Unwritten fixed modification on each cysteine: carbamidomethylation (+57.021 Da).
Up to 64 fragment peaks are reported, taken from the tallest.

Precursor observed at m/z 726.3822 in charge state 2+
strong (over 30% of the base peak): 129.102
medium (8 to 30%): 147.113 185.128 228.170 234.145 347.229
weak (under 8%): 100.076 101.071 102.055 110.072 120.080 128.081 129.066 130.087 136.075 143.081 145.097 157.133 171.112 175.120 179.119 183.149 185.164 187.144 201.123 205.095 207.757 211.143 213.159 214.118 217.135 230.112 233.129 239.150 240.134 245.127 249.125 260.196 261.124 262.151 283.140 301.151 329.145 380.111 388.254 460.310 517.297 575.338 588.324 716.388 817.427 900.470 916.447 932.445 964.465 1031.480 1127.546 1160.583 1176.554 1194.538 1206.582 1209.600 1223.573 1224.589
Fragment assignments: 147.113 [y1 +K], 260.196 [y2 +I], 388.254 [y3 +Q], 517.297 [y4 +E], 716.388 [y7 +GAA], 1127.546 [y10 +FM(diox)T], 1224.589 [y11 +P], 228.170 [b2 +VK], 129.102 [y1-H2O], 130.087 [y1-NH3], 1206.582 [y11-H2O], 211.143 [b2-NH3], 230.112 [int. TGA], 301.151 [int. TGAA], 329.145 [int. AEQ], 101.071 [imm(Q)], 102.055 [imm(E)], 120.080 [imm(F)]
Best candidate: VKPFM(diox)TGAAEQIK
Reliability: high, 90%
Mods: dioxidation on M5; Elemental formula: C64H106N16O20S; Backbone bonds with an ion: 7 of 12; Measured neutral mass: 1450.750 Da

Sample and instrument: The sample is from Taeniopygia guttata. Experimental condition: run type: fraction series; extract: RIPA buffer protein extract, SDS-PAGE in-gel tryptic digest. Protease used: trypsin. Recorded with HCD fragmentation (instrument: Q Exactive).